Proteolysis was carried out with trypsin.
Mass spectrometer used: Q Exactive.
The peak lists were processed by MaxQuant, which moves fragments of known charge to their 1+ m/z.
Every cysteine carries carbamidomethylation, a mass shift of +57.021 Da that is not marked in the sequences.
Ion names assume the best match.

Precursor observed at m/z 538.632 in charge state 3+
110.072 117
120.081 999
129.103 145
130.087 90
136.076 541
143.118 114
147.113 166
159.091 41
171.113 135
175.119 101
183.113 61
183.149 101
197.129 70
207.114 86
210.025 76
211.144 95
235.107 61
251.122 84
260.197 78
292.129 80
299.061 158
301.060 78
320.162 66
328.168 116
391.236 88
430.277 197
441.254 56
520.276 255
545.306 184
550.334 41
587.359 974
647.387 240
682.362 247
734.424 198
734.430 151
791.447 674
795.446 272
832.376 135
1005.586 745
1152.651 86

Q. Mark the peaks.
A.
- 110.07: Imm-H
- 120.08: Imm-F
- 129.10: a(2)
- 136.08: Imm-Y
- 175.12: y(1)
- 183.15: internal PI-CO
- 207.11: internal YA-CO
- 211.14: internal PI
- 235.11: internal YA
- 292.13: internal GYA
- 320.16: b(3)
- 430.28: y(4)
- 545.31: y(5)
- 682.36: y(6)
- 795.45: y(7)
- 1005.59: y(9)
- 1152.65: y(10)

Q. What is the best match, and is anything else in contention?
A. VGYAAFPIIHN(deam)GVVR
Probability: 99%

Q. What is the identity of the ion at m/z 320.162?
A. What appears at m/z 320.162 is b(3), namely the first 3 residues (VGY), charge 1+.

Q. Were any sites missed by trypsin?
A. It has none.